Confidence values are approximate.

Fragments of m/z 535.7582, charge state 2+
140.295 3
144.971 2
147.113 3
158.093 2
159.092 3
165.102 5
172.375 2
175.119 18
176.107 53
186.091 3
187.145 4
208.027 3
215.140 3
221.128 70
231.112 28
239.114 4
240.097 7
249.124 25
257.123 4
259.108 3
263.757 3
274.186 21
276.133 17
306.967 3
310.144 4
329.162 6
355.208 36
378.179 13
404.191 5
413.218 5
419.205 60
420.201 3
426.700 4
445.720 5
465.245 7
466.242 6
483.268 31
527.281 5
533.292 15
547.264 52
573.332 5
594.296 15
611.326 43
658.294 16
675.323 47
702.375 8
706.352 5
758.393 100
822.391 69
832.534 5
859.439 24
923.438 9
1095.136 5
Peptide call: FTFQQPM(ox)R
Match confidence: high, 99%
Chemical formula: C48H71N13O13S
Theoretical neutral mass: 1069.5015 Da
Share of listed intensity explained: 75%
Bond coverage: 6 of 7
Observed mass: 1069.502 Da
Stretches of unproven order: P6-M7
Explained peaks: y1-NH3 158.093; y1 175.119; a2 221.128; b2-H2O 231.112; b2 249.124; QQ internal 257.123; FQ internal 276.133; y3-CH4SO 355.208; b3-H2O 378.179; FQQ internal 404.191; y3 419.205; y4-CH4SO 483.268; y4 547.264; y5-CH4SO 611.326; y5-NH3 658.294; y5 675.323; y6-CH4SO 758.393; y6 822.391; y7-CH4SO 859.439; y7 923.438

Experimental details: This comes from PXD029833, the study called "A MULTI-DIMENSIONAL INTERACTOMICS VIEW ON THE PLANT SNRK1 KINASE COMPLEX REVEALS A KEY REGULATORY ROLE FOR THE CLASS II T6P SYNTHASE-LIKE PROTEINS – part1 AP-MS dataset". Source species: Arabidopsis thaliana. Digestion protease: trypsin.